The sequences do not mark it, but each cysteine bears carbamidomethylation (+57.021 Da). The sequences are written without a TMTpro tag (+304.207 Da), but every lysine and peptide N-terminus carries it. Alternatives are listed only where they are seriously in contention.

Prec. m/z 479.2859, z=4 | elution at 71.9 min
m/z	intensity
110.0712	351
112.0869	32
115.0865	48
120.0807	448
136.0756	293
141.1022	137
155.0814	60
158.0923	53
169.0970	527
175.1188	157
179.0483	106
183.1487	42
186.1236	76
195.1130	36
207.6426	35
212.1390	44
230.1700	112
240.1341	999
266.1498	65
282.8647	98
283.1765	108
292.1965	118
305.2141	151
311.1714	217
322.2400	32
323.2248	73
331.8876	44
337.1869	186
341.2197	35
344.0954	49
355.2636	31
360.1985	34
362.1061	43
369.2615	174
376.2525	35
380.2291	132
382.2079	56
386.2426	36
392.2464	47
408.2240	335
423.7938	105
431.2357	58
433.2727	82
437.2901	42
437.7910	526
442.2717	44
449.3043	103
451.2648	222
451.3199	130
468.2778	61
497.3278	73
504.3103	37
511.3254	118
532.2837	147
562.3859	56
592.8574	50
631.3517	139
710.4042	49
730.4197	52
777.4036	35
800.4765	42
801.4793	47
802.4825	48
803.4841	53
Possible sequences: {"KHFYVVTAANR": "almost certain"}
Modifications: only the fixed ones
Formula: C76[13C]14H142N20[15N]4O21
Matched intensity: 37%
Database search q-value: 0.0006
Source protein: Myosin light chain kinase 3 (MYLK3, Q32MK0)
Location: 801-811
Protein's organism: Homo sapiens
Stretches of unproven order: A9-N10
Interpreted peaks:
| m/z | ion |
|---|---|
| 437.7910 | b2++ |
| 120.0807 | imm. F |
| 110.0712 | imm. H |
| 136.0756 | imm. Y |
| 369.2615 | b1++ |
| 175.1188 | y1+ |
| 305.2141 | whole tag |
| 532.2837 | y5+ |
| 631.3517 | y6+ |
| 292.1965 | b2+++ |
| 511.3254 | b3++ |
| 431.2357 | y4+ |
| 158.0923 | y1-NH3+ |
| 730.4197 | y7+ |
| 592.8574 | b4++ |
| 341.2197 | b3+++ |
| 360.1985 | y3+ |
| 112.0869 | imm. R-NH3 |

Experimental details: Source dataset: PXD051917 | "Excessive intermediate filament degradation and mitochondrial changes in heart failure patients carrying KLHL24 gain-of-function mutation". The sample comes from Homo sapiens. enzyme=trypsin. Peptides were fragmented with HCD and the spectra were recorded on Orbitrap Exploris 480.